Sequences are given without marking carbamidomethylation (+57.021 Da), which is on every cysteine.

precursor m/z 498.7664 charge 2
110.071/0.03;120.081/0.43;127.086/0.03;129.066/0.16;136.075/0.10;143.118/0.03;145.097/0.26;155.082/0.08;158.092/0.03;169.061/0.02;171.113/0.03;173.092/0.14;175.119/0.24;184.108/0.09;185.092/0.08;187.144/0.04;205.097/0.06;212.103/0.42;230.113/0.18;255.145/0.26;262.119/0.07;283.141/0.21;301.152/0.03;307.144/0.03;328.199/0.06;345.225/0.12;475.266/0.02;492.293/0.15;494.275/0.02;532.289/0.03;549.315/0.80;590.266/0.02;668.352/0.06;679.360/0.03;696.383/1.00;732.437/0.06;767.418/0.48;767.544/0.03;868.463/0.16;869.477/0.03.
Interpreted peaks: 175.119 (y1 +R); 345.225 (y3 +GI); 492.293 (y4 +F); 549.315 (y5 +G); 696.383 (y6 +F); 767.418 (y7 +A); 868.463 (y8 +T); 129.066 (b2 +GA); 230.113 (b3 +T); 301.152 (b4 +A); 158.092 (y1-NH3); 328.199 (y3-NH3); 475.266 (y4-NH3); 532.289 (y5-NH3); 679.360 (y6-NH3); 212.103 (b3-H2O); 283.141 (b4-H2O); 143.118 (internal GI-CO); 145.097 (internal AT-CO); 155.082 (internal AT-H2O); 171.113 (internal GI); 173.092 (internal AT); 205.097 (internal FG); 262.119 (internal GFG); 120.081 (immonium F)
Candidate: GATAFGFGIR
Reliability: confident
Close rivals: -
Formula: C46H69N13O12 | Calculated monoisotopic mass: 995.5189 Da | Error: -0.6 ppm | Share of listed intensity explained: 85% | Bond coverage: 7 of 9 | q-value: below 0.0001 | Neutral mass: 995.518 Da | Stretches of unproven order: G1-A2, G8-I9

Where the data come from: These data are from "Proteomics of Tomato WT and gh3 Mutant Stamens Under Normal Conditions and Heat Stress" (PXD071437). The sample was prepared from Solanum lycopersicum. Recorded for this sample: strain: Micro-Tom; material: stamens from 10 mm floral buds. Proteolysis was carried out with trypsin. Spectra from Q Exactive.